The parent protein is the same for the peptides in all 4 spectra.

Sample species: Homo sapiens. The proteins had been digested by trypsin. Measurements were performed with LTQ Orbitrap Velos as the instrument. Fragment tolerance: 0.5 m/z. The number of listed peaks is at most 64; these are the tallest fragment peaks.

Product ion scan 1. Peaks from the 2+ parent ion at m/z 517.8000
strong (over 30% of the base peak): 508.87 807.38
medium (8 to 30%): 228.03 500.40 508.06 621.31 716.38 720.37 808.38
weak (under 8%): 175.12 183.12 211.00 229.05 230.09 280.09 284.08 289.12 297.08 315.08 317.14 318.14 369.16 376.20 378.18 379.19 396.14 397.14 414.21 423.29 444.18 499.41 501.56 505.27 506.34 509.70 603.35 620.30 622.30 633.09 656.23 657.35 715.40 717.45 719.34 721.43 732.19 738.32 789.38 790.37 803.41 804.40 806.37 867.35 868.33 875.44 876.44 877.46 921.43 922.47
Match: LNSVLEVEK(+4)
Assignment confidence: 0.90
Next best: none in contention
Annotated peaks: b2-NH3+ = 211.00 | b2+ = 228.03 | y2+ = 280.09 | b3-H2O+ = 297.08 | b3+ = 315.08 | y3+ = 379.19 | b4-H2O+ = 396.14 | b4-NH3+ = 397.14 | b4+ = 414.21 | precursor-H2O++ = 508.87 | y5-H2O+ = 603.35 | y5+ = 621.31 | y5+ 13C = 622.30 | y6+ = 720.37 | y6+ 13C = 721.43 | y7-H2O+ = 789.38 | y7+ = 807.38 | y7+ 13C = 808.38 | y8+ = 921.43 | y8+ 13C = 922.47

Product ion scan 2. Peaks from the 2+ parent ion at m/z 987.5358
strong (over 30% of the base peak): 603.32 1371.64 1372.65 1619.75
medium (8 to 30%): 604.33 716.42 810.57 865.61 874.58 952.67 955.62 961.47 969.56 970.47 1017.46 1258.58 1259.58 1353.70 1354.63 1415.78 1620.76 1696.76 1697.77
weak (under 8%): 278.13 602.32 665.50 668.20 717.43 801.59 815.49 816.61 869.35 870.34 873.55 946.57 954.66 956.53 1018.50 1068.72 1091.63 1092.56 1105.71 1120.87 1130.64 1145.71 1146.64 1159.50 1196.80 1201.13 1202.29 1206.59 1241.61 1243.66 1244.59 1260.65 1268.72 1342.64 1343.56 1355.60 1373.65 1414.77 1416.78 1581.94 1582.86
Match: ILQPNTTDEFVIPLDPR(+6)
Assignment confidence: 0.99
Next best: none in contention
Annotated peaks: y2+ = 278.13 | y5+ = 603.32 | y5+ 13C = 604.33 | y6+ = 716.42 | y6+ 13C = 717.43 | y14++ = 810.57 | y7+ = 815.49 | y7+ 13C = 816.61 | y15-H2O++ = 865.61 | y15++ = 874.58 | y9+ = 1091.63 | y9+ 13C = 1092.56 | b10+ = 1159.50 | y10+ = 1206.59 | b11-NH3+ = 1241.61 | b11+ = 1258.58 | b11+ 13C = 1259.58 | b12-H2O+ = 1353.70 | b12-NH3+ = 1354.63 | b12-NH3+ 13C = 1355.60 | b12+ = 1371.64 | b12+ 13C = 1372.65 | b14+ = 1581.94 | b14+ 13C = 1582.86 | y14+ = 1619.75 | y14+ 13C = 1620.76 | b15+ = 1696.76 | b15+ 13C = 1697.77

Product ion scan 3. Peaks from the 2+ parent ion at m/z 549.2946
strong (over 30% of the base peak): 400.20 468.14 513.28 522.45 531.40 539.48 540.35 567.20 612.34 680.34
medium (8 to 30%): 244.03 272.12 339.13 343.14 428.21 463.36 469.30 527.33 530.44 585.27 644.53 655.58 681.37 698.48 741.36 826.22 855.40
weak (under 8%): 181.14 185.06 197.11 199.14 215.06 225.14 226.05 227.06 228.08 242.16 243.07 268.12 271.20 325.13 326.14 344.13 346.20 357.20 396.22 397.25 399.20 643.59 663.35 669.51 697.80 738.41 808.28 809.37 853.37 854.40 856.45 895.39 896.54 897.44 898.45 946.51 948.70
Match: ELNEVLQSR(+10)
Assignment confidence: 0.99
Next best: none in contention
Annotated peaks: y1+ = 185.06 | a2+ = 215.06 | b2-H2O+ = 225.14 | b2-NH3+ = 226.05 | b2+ = 243.07 | y2+ = 272.12 | b3-H2O+ = 339.13 | b3+ = 357.20 | y3+ = 400.20 | y7++ = 428.21 | b4-H2O+ = 468.14 | b4-H2O+ 13C = 469.30 | y4+ = 513.28 | b5-H2O+ = 567.20 | b5+ = 585.27 | y5+ = 612.34 | b6-H2O+ = 680.34 | b6-H2O+ 13C = 681.37 | b6+ = 698.48 | y6+ = 741.36 | y7+ = 855.40 | y7+ 13C = 856.45 | b8-H2O+ = 895.39

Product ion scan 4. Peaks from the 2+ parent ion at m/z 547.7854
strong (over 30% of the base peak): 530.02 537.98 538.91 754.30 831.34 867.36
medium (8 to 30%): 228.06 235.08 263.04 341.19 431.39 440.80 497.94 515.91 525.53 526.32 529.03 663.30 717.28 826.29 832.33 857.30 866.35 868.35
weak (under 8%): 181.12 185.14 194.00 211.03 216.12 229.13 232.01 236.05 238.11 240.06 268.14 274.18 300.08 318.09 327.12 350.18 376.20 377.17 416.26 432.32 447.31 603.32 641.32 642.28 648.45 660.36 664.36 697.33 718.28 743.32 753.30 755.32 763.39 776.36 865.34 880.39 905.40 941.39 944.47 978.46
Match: VQLGDQTDSK(+4)
Assignment confidence: 0.99
Next best: none in contention
Annotated peaks: b2-NH3+ = 211.03 | b2+ = 228.06 | y2+ = 238.11 | b3+ = 341.19 | b6+ = 641.32 | y6+ = 697.33 | y7+ = 754.30 | y7+ 13C = 755.32 | b8+ = 857.30 | y8+ = 867.36 | y8+ 13C = 868.35

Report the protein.
Midasin (MDN1, Q9NU22).